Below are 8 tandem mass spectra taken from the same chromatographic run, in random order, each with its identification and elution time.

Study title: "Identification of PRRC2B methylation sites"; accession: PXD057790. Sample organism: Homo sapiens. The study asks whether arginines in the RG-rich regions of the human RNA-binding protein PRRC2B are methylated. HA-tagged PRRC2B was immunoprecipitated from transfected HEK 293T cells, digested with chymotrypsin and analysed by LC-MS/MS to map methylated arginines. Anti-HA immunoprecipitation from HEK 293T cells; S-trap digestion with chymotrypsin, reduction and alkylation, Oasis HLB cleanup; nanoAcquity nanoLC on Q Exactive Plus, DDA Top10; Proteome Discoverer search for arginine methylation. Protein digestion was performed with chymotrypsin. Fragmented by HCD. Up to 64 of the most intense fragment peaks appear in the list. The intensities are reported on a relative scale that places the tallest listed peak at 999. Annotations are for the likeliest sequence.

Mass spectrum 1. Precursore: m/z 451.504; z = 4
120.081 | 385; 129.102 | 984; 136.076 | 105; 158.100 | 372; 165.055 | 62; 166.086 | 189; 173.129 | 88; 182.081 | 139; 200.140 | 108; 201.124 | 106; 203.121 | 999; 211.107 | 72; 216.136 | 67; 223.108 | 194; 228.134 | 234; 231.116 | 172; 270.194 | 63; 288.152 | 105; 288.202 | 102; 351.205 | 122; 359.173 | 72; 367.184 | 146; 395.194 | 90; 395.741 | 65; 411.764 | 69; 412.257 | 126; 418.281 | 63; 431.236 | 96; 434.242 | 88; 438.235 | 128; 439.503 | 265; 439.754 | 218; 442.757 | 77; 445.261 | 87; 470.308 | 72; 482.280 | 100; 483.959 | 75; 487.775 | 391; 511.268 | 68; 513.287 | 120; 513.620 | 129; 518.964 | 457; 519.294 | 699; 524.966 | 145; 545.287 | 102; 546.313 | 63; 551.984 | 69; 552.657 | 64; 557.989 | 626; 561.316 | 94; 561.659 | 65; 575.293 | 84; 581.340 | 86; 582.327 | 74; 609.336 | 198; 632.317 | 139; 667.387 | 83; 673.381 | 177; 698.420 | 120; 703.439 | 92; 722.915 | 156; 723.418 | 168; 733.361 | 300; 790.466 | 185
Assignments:
  203.121 a2+
  557.989 y15+++
  487.775 y9++
  120.081 immonium F
  733.361 y7+
  228.134 int VQ
  609.336 y11++
  223.108 y2+
  166.086 y1+
  673.381 y12++
  231.116 b2+
  723.418 y13++ isotope
  722.915 y13++
  367.184 y7++
  524.966 y14+++
  632.317 y6+
  438.235 y4+
  351.205 y3+
  200.140 int VQ-CO
  288.152 y5++
  545.287 y10++
  482.280 y13+++
  431.236 y8++
  575.293 y5+
  211.107 y4-NH3++
  359.173 b3+
  216.136 int SK
Proposed sequence: MVQVKKDLKTGHSKGF
Certainty: 0.99
RT (min): 22.8

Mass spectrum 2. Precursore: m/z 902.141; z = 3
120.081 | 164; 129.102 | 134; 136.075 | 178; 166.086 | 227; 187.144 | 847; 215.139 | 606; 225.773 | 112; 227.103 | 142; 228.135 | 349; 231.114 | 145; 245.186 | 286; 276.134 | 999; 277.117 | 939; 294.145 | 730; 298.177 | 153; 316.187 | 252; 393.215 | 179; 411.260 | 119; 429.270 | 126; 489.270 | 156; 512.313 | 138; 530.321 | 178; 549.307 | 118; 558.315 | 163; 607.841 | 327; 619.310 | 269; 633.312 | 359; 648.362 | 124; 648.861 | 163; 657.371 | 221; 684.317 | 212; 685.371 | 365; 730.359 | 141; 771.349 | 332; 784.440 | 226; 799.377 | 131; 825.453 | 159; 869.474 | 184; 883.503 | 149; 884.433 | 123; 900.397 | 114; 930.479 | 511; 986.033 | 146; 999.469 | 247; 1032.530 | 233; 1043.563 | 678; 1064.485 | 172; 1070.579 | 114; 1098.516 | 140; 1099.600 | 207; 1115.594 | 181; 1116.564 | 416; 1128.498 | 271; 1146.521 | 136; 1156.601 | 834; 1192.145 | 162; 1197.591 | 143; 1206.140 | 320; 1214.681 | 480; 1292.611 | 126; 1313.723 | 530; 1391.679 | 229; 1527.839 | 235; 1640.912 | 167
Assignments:
  276.134 y2-H2O+
  277.117 y2-NH3+
  187.144 a2+
  1156.601 b21++
  294.145 y2+
  1043.563 b19++
  215.139 b2+
  1214.681 b11+
  685.371 int PKVTC[Carbamidomethyl]V
  228.135 int VQ
  607.841 b11++
  1206.140 b22++
  619.310 y5+
  316.187 b3+
  1527.839 b14+
  1391.679 y12+
  166.086 y1+
  657.371 b12++
  1115.594 b10+
  393.215 y3+
  530.321 b5+
  1064.485 y9+
  1640.912 b15+
  120.081 immonium F
  648.861 b12-NH3++
  558.315 b10++
  298.177 b3-H2O+
  986.033 b18++
  227.103 int PE
  512.313 b5-H2O+
  1292.611 y11+
  429.270 b4+
  648.362 b12-H2O++
  411.260 b4-H2O+
  549.307 b10-H2O++
Proposed sequence: TITLTPKVTC[Carbamidomethyl]VVVDISKDDPEVQF
Certainty: 0.99
RT (min): 56.4

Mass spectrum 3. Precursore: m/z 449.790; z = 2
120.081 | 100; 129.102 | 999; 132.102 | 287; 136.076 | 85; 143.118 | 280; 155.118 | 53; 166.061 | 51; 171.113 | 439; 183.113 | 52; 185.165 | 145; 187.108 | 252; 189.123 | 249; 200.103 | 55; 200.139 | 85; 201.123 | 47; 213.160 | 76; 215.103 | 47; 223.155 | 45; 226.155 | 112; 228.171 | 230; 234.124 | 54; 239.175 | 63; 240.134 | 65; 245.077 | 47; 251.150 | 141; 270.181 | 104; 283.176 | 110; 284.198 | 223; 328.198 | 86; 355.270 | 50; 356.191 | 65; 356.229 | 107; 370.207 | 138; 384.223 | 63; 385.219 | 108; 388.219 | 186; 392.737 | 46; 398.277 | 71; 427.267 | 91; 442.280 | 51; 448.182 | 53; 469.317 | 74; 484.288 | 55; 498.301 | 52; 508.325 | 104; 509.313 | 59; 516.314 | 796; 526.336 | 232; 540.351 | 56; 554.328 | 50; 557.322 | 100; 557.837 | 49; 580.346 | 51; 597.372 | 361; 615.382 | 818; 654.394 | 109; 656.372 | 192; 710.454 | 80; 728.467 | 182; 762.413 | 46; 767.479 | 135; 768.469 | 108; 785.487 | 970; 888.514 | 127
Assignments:
  785.487 y8+
  615.382 y6+
  516.314 y5+
  171.113 b2+
  132.102 y1+
  143.118 a2+
  189.123 y2+
  228.171 int VK
  284.198 b3+
  388.219 y4+
  728.467 y7+
  185.165 int IV-CO
  370.207 y4-H2O+
  767.479 b8+
  385.219 int KQAG
  768.469 y8-NH3+
  356.229 int VKQ
  270.181 int GIV
  427.267 int VKQA
  328.198 int KQA
  710.454 b7+
  213.160 int IV
  469.317 int IVKQ
  398.277 int GIVK
  200.103 int QA
Proposed sequence: IGIVKQAGL
Certainty: 0.99
RT (min): 36.4

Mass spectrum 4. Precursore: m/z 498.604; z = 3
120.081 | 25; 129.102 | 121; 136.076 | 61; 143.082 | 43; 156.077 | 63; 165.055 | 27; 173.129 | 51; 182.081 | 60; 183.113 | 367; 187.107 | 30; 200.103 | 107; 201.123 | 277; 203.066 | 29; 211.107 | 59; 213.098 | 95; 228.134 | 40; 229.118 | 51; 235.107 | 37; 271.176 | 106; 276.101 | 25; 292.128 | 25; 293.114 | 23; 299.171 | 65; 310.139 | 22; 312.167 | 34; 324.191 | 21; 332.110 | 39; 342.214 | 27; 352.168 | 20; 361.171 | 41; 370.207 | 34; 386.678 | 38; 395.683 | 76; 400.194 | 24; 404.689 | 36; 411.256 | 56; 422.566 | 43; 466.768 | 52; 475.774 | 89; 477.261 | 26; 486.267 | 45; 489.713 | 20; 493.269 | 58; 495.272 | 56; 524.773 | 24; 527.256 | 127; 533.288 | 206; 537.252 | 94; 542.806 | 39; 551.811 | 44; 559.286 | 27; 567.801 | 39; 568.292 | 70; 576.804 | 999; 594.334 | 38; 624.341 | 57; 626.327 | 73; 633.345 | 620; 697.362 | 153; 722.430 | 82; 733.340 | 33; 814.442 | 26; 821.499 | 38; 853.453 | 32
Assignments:
  576.804 y9++
  633.345 y10++
  201.123 a2+
  533.288 y8++
  475.774 y7++
  722.430 y5+
  568.292 y9-NH3++
  136.076 immonium Y
  182.081 y1+
  211.107 b2-H2O+
  624.341 y10-H2O++
  411.256 y6++
  466.768 y7-H2O++
  229.118 b2+
  422.566 y10+++
  332.110 int SDE
  567.801 y9-H2O++
  594.334 y4+
  821.499 y6+
  203.066 int SD
  292.128 y2-H2O+
  524.773 y8-NH3++
  293.114 y2-NH3+
  310.139 y2+
  324.191 b3-H2O+
Proposed sequence: EVLSDEVKRKQY
Certainty: 0.99
RT (min): 26.0

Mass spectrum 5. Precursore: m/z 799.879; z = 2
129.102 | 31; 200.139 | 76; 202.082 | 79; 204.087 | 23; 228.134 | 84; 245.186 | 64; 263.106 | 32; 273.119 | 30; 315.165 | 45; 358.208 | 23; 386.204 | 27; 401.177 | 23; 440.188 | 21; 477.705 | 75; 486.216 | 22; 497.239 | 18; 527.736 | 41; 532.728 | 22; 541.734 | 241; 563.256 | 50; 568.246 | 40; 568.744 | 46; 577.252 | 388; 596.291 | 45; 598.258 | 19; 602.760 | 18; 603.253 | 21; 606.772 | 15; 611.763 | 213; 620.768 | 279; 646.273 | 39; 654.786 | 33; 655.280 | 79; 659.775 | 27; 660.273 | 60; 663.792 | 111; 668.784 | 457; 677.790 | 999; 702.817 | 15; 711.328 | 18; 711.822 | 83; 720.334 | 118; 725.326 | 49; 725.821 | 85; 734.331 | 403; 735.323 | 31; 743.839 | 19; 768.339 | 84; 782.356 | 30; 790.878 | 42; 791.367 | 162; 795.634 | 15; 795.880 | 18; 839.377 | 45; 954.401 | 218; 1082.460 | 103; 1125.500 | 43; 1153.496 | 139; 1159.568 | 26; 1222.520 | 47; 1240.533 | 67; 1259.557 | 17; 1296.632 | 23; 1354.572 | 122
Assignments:
  677.790 b13++
  668.784 b13-H2O++
  734.331 b14++
  577.252 b11++
  620.768 b12++
  541.734 b10++
  954.401 b9+
  611.763 b12-H2O++
  791.367 prec-NH3++
  1153.496 b11+
  1354.572 b13+
  1082.460 b10+
  725.821 b14-NH3++
  228.134 int NI
  768.339 b7+
  202.082 int SN
  200.139 int NI-CO
  477.705 b9++
  1240.533 b12+
  245.186 y2+
  725.326 b14-H2O++
  1222.520 b12-H2O+
  568.744 b11-NH3++
  839.377 b8+
  596.291 b5+
  315.165 int SNI
  1125.500 a11+
  790.878 prec-H2O++
  568.246 b11-H2O++
  273.119 int ASN
  386.204 int ASNI
  1159.568 y11+
  1296.632 y12+
  401.177 int QASN
  532.728 b10-H2O++
  440.188 b4+
Proposed sequence: SSQHRGDADQASNIL
Certainty: 0.99
RT (min): 28.3

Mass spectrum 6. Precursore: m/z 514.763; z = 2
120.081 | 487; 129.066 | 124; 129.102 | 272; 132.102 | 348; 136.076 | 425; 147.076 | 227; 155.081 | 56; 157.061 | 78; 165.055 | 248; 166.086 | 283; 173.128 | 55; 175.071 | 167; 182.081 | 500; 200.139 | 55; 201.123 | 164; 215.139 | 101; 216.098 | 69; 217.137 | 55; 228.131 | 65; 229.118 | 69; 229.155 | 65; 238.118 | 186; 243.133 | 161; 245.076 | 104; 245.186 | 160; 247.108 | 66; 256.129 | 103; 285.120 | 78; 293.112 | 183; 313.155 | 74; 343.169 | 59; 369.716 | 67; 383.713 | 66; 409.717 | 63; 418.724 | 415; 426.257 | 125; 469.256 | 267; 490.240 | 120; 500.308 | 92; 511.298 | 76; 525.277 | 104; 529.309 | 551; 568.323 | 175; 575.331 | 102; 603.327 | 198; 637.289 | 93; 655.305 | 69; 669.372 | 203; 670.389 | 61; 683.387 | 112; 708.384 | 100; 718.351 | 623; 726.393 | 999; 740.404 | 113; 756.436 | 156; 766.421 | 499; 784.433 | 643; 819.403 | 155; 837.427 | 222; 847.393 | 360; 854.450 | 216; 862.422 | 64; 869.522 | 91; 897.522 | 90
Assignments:
  726.393 y6+
  120.081 immonium F
  418.724 y7-H2O++
  166.086 y1+
  469.256 y3+
  147.076 a2+
  837.427 y7-NH3+
  854.450 y7+
  669.372 y5+
  568.323 y4+
  175.071 b2+
  708.384 y6-H2O+
  285.120 b3-H2O+
  157.061 b2-H2O+
  313.155 y2+
Proposed sequence: SSQGTVRFF
Certainty: 0.99
RT (min): 41.5

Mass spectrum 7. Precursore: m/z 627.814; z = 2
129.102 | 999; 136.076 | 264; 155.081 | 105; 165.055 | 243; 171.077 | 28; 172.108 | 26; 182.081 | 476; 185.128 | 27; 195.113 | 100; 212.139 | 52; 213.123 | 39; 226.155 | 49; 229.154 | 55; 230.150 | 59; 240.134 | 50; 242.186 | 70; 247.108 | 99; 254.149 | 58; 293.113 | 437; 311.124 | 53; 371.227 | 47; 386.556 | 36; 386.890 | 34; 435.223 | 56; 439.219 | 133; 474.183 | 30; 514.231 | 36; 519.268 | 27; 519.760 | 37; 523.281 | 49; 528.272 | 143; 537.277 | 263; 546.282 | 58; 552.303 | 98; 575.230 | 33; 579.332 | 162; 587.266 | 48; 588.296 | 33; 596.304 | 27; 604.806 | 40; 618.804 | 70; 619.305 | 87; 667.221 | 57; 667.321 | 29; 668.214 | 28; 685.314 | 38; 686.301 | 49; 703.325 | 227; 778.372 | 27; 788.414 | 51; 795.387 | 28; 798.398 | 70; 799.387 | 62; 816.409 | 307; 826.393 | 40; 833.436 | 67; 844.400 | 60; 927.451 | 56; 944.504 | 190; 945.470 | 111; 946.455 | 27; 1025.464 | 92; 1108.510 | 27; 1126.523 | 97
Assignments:
  182.081 y1+
  293.113 y2-H2O+
  816.409 b7+
  136.076 immonium Y
  537.277 b9++
  703.325 b6+
  944.504 b8+
  528.272 b9-H2O++
  439.219 y3+
  552.303 y4+
  1126.523 y9+
  619.305 prec-NH3++
  242.186 int LK
  618.804 prec-H2O++
  798.398 b7-H2O+
  799.387 b7-NH3+
  230.150 b2+
  311.124 y2+
  212.139 b2-H2O+
  788.414 a7+
  686.301 b6-NH3+
  371.227 int LKE
  213.123 b2-NH3+
  685.314 b6-H2O+
  588.296 b5+
  474.183 int TEQD
  795.387 y6+
  1108.510 y9-H2O+
Proposed sequence: KTTEQDLKEY
Certainty: 0.99
RT (min): 24.0

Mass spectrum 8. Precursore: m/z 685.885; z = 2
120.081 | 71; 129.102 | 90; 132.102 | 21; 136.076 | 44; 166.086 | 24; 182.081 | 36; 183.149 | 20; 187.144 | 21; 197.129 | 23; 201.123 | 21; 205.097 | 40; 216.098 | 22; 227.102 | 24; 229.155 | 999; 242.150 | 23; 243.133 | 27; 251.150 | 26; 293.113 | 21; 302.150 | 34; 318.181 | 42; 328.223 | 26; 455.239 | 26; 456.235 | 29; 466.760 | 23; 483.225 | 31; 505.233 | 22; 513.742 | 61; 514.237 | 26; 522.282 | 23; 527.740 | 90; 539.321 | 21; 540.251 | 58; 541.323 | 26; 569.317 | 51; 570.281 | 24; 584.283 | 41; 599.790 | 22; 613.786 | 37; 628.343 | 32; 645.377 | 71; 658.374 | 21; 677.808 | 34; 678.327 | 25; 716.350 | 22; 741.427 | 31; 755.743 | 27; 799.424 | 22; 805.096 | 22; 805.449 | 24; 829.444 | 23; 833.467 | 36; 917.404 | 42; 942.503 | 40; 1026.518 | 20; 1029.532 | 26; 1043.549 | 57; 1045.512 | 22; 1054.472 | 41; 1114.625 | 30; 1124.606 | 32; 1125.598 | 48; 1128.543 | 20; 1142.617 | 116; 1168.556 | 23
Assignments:
  229.155 y2+
  1142.617 b11+
  1043.549 b10+
  1125.598 b11-NH3+
  628.343 b6+
  1124.606 b11-H2O+
  741.427 b7+
  1114.625 a11+
  328.223 y3+
  197.129 int VP
  522.282 b10++
  216.098 int SQ
  132.102 y1+
  201.123 b2+
  1026.518 b10-NH3+
Proposed sequence: ISKQGNLSSQVPL
Certainty: 0.99
RT (min): 36.7